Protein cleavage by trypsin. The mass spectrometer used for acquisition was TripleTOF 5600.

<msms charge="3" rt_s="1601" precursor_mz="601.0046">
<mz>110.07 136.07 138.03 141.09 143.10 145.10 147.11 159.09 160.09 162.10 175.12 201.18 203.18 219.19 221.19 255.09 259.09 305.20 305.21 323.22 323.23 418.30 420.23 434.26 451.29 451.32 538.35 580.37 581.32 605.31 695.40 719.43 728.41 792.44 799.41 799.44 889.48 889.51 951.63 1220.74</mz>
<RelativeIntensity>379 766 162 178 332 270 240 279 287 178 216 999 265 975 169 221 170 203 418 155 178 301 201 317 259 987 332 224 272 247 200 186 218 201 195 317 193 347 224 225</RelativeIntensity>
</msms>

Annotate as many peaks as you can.
b1	434.26
y1	451.32
y2	580.37
b2	581.32
y3	695.40
b3	728.41
y4	792.44
b4	799.44
y5	889.51

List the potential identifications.
1. [iTRAQ8plex]-EFFALPPDEK[iTRAQ8plex], probability 0.99

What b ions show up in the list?
b1, b2, b3 and b4.